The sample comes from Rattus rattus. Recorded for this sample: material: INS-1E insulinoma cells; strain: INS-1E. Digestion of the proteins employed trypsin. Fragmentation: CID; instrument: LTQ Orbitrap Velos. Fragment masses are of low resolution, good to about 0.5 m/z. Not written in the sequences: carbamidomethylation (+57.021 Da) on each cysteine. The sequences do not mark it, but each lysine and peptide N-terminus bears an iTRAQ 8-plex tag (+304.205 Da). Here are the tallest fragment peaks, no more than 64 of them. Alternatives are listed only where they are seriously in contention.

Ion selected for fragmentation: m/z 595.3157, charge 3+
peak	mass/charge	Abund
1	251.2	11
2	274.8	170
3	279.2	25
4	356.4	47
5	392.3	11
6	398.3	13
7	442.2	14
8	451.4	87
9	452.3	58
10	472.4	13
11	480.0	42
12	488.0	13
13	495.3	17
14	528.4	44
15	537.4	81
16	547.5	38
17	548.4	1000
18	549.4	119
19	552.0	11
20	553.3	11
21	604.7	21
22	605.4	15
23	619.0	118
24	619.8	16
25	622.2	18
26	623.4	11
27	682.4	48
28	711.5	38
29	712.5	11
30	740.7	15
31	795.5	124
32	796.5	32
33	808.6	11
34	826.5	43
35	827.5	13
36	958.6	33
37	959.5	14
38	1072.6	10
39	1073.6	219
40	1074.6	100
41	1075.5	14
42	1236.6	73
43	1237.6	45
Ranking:
1. M[Oxidation]TELYDYPK (prob. 99%)
PTMs: oxidation on M1
Elemental formula: C67[13C]14H126N16[15N]2O24S
Monoisotopic mass: 1782.9323 Da
Precursor error: -4.0 ppm
Intensity explained: 89%
Bonds covered: 7 of 8
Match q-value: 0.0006
From protein: Prolyl endopeptidase (Prep, O70196)
Position in protein: 67-75
Order not fixed by the main ion series: T2-E3
What each peak is: y1 at 451.4 | y2 at 548.4 | y2++ at 274.8 | y3 at 711.5 | y3++ at 356.4 | y4 at 826.5 | b1 at 452.3 | b3 at 682.4 | b4 at 795.5 | b5 at 958.6 | b5++ at 480.0 | b6 at 1073.6 | b6++ at 537.4 | b7 at 1236.6 | b7++ at 619.0 | b6-H2O++ at 528.4 | y2 isotope at 549.4 | y3 isotope at 712.5 | b4 isotope at 796.5 | y4 isotope at 827.5 | b5 isotope at 959.5 | b6 isotope at 1074.6 | b7 isotope at 1237.6